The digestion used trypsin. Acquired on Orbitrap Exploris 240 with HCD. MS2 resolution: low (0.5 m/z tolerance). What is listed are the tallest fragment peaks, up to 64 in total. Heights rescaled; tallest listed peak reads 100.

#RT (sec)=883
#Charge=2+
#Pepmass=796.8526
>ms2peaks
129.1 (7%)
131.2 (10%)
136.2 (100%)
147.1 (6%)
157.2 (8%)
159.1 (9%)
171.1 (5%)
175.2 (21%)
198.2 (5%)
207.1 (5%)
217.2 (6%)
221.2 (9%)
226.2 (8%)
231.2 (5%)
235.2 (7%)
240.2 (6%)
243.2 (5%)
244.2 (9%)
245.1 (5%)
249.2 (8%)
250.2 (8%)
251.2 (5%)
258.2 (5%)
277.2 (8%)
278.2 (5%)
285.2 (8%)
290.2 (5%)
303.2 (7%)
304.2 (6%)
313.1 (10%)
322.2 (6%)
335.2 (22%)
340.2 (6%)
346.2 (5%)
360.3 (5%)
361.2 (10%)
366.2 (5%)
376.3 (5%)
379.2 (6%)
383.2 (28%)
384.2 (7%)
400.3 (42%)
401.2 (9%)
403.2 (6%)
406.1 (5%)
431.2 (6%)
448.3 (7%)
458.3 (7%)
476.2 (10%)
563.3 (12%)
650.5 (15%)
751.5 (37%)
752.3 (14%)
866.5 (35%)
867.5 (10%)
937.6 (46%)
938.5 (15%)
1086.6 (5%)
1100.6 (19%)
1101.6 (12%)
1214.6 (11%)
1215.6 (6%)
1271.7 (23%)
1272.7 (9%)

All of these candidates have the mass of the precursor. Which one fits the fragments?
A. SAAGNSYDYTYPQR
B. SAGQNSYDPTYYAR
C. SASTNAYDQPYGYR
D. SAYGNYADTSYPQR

D = SAYGNYADTSYPQR.

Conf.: 99%
Peak labels: 131.2 = a2 | 136.2 = immonium Y | 157.2 = y1-H2O | 159.1 = b2 | 175.2 = y1 | 285.2 = y2-H2O | 303.2 = y2 | 322.2 = b3 | 361.2 = b4-H2O | 379.2 = b4 | 383.2 = y3-NH3 | 384.2 = y3-NH3 iso1 | 400.3 = y3 | 401.2 = y3 iso1 | 476.2 = b5-NH3 | 563.3 = y4 | 650.5 = y5 | 751.5 = y6 | 752.3 = y6 iso1 | 866.5 = y7 | 867.5 = y7 iso1 | 937.6 = y8 | 938.5 = y8 iso1 | 1100.6 = y9 | 1101.6 = y9 iso1 | 1214.6 = y10 | 1215.6 = y10 iso1 | 1271.7 = y11 | 1272.7 = y11 iso1